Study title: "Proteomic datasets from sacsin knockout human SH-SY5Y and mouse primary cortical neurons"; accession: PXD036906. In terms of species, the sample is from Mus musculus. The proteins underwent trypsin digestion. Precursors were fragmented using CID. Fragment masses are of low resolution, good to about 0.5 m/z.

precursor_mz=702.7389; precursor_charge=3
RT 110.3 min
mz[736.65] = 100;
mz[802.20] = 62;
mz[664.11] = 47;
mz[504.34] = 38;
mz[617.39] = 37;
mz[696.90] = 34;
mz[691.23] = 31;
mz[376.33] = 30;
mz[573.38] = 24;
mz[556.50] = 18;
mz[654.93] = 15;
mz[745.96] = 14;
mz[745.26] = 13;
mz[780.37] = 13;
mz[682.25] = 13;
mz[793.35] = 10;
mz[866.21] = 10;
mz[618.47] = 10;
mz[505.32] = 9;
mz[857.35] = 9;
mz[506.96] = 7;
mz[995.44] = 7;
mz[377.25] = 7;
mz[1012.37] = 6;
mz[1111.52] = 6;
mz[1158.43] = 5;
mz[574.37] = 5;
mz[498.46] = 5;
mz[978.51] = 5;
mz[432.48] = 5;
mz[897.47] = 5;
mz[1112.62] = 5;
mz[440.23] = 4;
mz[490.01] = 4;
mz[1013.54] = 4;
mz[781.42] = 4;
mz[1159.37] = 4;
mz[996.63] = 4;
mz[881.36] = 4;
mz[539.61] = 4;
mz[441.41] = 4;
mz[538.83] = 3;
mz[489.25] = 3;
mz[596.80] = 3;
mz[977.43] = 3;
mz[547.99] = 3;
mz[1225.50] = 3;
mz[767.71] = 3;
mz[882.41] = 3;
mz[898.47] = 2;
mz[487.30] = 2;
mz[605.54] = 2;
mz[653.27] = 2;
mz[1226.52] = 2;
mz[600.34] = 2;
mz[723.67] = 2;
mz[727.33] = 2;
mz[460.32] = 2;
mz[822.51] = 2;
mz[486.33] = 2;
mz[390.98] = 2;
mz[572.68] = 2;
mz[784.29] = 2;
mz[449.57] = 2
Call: [TMT6plex]-MVIPGGIDVNTYLQK[TMT6plex]
Chance of being right: 99%
Runners-up: none in contention
PTMs: a TMT 6/10/11-plex tag on the N-terminus and a TMT 6/10/11-plex tag on K15
Precursor error: -0.6 ppm
Bonds covered: 10 of 14
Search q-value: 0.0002
Protein: Dihydropyrimidinase-related protein 1 (Crmp1, P97427)
Location: 64-78
Neutral mass: 2105.195 Da
Fragment ions: y1 at 376.33 | y2 at 504.34 | y3 at 617.39 | y4 at 780.37 | y5 at 881.36 | y6 at 995.44 | y8++ at 605.54 | b3 at 573.38 | b5 at 727.33 | b7 at 897.47 | b8 at 1012.37 | b8++ at 506.96 | b9 at 1111.52 | b9++ at 556.50 | b10 at 1225.50 | b11++ at 664.11 | b12++ at 745.26 | b13++ at 802.20 | b14++ at 866.21 | y2-NH3 at 487.30 | y3-NH3 at 600.34 | y6-H2O at 977.43 | y6-NH3 at 978.51 | b11-H2O++ at 654.93 | b12-H2O++ at 736.65 | b13-H2O++ or b13-NH3++ at 793.35 | b14-H2O++ or b14-NH3++ at 857.35 | parent-H2O+++ at 696.90 | y1 isotope at 377.25 | y2 isotope at 505.32 | b3 isotope at 574.37 | y3 isotope at 618.47 | y4 isotope at 781.42 | y5 isotope at 882.41 | b7 isotope at 898.47 | y6 isotope at 996.63 | b8 isotope at 1013.54 | b9 isotope at 1112.62 | b10 isotope at 1226.52